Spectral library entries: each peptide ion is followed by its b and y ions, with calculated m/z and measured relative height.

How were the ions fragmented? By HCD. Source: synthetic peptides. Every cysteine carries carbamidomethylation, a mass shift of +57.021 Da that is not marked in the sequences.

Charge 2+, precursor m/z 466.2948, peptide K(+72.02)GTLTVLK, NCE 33
```text
mz: 147.113 I: 993 id: y1
mz: 258.145 I: 474 id: b2
mz: 260.197 I: 698 id: y2
mz: 336.700 I: 44 id: b6²⁺
mz: 359.193 I: 394 id: b3
mz: 359.265 I: 183 id: y3
mz: 460.313 I: 305 id: y4
mz: 472.277 I: 134 id: b4
mz: 573.324 I: 77 id: b5
mz: 573.397 I: 215 id: y5
mz: 672.393 I: 304 id: b6
mz: 674.445 I: 437 id: y6
mz: 731.466 I: 1000 id: y7
```

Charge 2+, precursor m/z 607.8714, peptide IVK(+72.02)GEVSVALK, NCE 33
```text
mz: 147.113 I: 417 id: y1
mz: 213.160 I: 365 id: b2
mz: 260.197 I: 136 id: y2
mz: 331.234 I: 187 id: y3
mz: 413.276 I: 93 id: b3
mz: 430.302 I: 66 id: y4
mz: 501.795 I: 412 id: y9²⁺
mz: 517.334 I: 153 id: y5
mz: 551.329 I: 196 id: y10²⁺
mz: 616.403 I: 172 id: y6
mz: 745.445 I: 123 id: y7
mz: 802.467 I: 972 id: y8
mz: 1002.583 I: 1000 id: y9
```

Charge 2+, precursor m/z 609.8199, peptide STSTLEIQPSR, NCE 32
```text
mz: 175.119 I: 1000 id: y1
mz: 189.087 I: 495 id: b2
mz: 262.151 I: 27 id: y2
mz: 359.204 I: 536 id: y3
mz: 377.167 I: 40 id: b4
mz: 487.262 I: 428 id: y4
mz: 490.251 I: 48 id: b5
mz: 515.780 I: 32 id: y9²⁺
mz: 600.346 I: 670 id: y5
mz: 729.389 I: 695 id: y6
mz: 732.377 I: 22 id: b7
mz: 842.473 I: 346 id: y7
mz: 860.436 I: 26 id: b8
mz: 943.521 I: 70 id: y8
mz: 957.489 I: 34 id: b9
mz: 1030.553 I: 297 id: y9
```

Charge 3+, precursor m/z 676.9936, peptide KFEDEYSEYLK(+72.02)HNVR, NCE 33
```text
mz: 175.119 I: 548 id: y1
mz: 263.148 I: 92 id: y4²⁺
mz: 274.187 I: 99 id: y2
mz: 276.171 I: 44 id: b2
mz: 363.206 I: 184 id: y5²⁺
mz: 388.230 I: 347 id: y3
mz: 405.213 I: 78 id: b3
mz: 419.748 I: 93 id: y6²⁺
mz: 501.280 I: 139 id: y7²⁺
mz: 520.240 I: 40 id: b4
mz: 525.289 I: 1000 id: y4
mz: 565.801 I: 24 id: y8²⁺
mz: 609.317 I: 80 id: y9²⁺
mz: 649.283 I: 95 id: b5
mz: 690.849 I: 98 id: y10²⁺
mz: 725.405 I: 755 id: y5
mz: 755.370 I: 66 id: y11²⁺
mz: 812.346 I: 104 id: b6
mz: 812.884 I: 80 id: y12²⁺
mz: 838.489 I: 517 id: y6
mz: 877.405 I: 127 id: y13²⁺
mz: 878.397 I: 71 id: b13²⁺
mz: 899.378 I: 88 id: b7
mz: 950.939 I: 177 id: y14²⁺
mz: 1001.553 I: 383 id: y7
mz: 1028.421 I: 262 id: b8
mz: 1130.595 I: 160 id: y8
mz: 1191.484 I: 141 id: b9
mz: 1217.627 I: 303 id: y9
mz: 1304.568 I: 85 id: b10
mz: 1380.691 I: 109 id: y10
mz: 1624.760 I: 39 id: y12
```

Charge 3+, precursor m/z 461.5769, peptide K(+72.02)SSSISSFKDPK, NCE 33
```text
mz: 147.113 I: 302 id: y1
mz: 244.166 I: 1000 id: y2
mz: 288.155 I: 155 id: b2
mz: 359.193 I: 14 id: y3
mz: 361.198 I: 7 id: y6²⁺
mz: 375.187 I: 111 id: b3
mz: 462.219 I: 45 id: b4
mz: 487.287 I: 12 id: y4
mz: 570.283 I: 32 id: b10²⁺
mz: 575.304 I: 17 id: b5
mz: 634.356 I: 18 id: y5
mz: 662.336 I: 13 id: b6
mz: 721.388 I: 27 id: y6
mz: 749.368 I: 4 id: b7
mz: 808.420 I: 61 id: y7
mz: 921.504 I: 4 id: y8
```